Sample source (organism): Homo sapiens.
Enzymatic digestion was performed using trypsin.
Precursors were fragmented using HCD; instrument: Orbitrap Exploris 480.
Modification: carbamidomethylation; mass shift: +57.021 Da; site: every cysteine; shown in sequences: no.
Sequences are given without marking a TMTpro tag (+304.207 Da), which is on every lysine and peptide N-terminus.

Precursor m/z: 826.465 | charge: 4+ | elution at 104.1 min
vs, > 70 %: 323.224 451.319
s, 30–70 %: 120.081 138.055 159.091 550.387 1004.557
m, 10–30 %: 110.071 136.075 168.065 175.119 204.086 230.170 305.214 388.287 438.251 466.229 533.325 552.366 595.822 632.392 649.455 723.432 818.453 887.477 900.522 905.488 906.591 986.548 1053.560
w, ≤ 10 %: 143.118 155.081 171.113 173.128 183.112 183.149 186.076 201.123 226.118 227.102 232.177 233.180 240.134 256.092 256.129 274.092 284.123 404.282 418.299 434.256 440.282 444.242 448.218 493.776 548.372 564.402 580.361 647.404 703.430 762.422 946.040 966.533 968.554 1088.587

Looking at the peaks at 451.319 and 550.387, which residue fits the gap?
The gap amounts to 99.068; the matching residue is valine (V) at residue mass 99.068.

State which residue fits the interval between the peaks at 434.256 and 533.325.
The interval measures 99.069 and matches valine (V), residue mass 99.068.

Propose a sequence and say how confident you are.
EVVADSVWVDVKDSCVGSLVVK (almost certain, 99%)

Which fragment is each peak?
451.319  y1
550.387  y2
649.455  y3
906.591  y6
900.522  y11++
434.256  b1
533.325  b2
632.392  b3
703.430  b4
818.453  b5
905.488  b6
1004.557  b7
968.554  b12++
887.477  b6-H2O
986.548  b7-H2O
647.404  internal-DVK
159.091  immonium W
305.214  whole tag

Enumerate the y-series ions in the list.
y1, y2, y3, y6 and y11.

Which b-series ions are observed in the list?
b1, b2, b3, b4, b5, b6, b7 and b12.